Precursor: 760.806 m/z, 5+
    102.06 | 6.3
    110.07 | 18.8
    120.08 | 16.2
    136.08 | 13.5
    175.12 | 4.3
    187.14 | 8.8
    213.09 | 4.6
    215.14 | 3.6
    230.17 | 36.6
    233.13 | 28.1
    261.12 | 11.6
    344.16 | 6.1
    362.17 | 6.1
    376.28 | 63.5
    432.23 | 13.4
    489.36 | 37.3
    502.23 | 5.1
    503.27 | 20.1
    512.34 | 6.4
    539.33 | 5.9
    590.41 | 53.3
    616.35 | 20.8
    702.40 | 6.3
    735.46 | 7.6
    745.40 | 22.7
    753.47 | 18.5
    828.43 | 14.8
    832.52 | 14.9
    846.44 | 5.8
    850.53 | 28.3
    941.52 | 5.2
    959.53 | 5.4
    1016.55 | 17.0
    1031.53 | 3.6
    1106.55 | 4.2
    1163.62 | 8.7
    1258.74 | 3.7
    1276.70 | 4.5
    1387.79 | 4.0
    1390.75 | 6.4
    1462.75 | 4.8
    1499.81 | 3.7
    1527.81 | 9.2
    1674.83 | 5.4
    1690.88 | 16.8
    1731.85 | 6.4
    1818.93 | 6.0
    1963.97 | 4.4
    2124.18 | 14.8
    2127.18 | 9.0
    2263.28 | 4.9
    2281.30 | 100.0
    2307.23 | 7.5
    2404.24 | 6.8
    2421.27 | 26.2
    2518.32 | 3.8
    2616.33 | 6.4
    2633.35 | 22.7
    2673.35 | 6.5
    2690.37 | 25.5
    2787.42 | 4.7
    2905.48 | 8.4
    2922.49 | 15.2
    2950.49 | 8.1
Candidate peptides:
- [TMT6plex]-SDALETLGFLNHYQMK[TMT6plex]NPN[Deamidated]GPYPYTLK[TMT6plex], probable
Elemental formula: C166[13C]12H270N37[15N]3O49S; Calculated mass: 3798.9900 Da; Share of listed intensity explained: 78%; Protein: Heterogeneous nuclear ribonucleoprotein L (HNRNPL, P14866); Organism: Homo sapiens; Observed mass: 3798.994 Da; Order not shown by the fragments: S1-D2, M15-K16
Annotation: 102.06 (imm. E), 110.07 (imm. H), 120.08 (imm. F), 136.08 (imm. Y), 187.14 (internal-TL-CO), 213.09 (internal-PN[Deamidated]), 215.14 (internal-TL), 230.17 (whole tag), 233.13 (internal-PY-CO), 261.12 (internal-PY), 344.16 (internal-PYT-H2O), 362.17 (internal-PYT), 376.28 (y1), 432.23 (b2), 489.36 (y2), 503.27 (b3), 590.41 (y3), 616.35 (b4), 735.46 (y4-H2O), 745.40 (b5), 753.47 (y4), 828.43 (b6-H2O), 832.52 (y5-H2O), 846.44 (b6), 850.53 (y5), 941.52 (b7-H2O), 959.53 (b7), 1016.55 (b8), 1163.62 (b9), 1276.70 (b10), 1390.75 (b11), 1499.81 (a12), 1527.81 (b12), 1690.88 (b13), 1818.93 (b14), 2307.23 (b16), 2404.24 (b17-NH3), 2421.27 (b17), 2518.32 (b18), 2616.33 (b19-NH3), 2633.35 (b19), 2673.35 (b20-NH3), 2690.37 (b20), 2787.42 (b21), 2922.49 (a22), 2950.49 (b22)

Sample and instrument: The sample was sourced from Homo sapiens. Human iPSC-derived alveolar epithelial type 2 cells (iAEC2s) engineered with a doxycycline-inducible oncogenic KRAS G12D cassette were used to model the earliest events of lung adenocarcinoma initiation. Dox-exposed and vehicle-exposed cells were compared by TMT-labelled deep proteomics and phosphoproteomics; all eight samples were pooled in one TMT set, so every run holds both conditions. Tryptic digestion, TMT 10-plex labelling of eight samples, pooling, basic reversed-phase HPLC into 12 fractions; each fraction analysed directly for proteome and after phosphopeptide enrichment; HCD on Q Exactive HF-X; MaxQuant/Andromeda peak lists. The sample: strain: iPSC line with NKX2-1 GFP and SFTPC tdTomato reporters; material: iPSC-derived alveolar epithelial type 2 cells; genotype: doxycycline-inducible KRAS G12D in AAVS1; extract: whole proteome; tmt mix: doxycycline vs vehicle. The proteins had been digested by trypsin. These spectra were measured on Q Exactive HF-X. Fragments with a clear isotope pattern were recalculated as singly charged ions.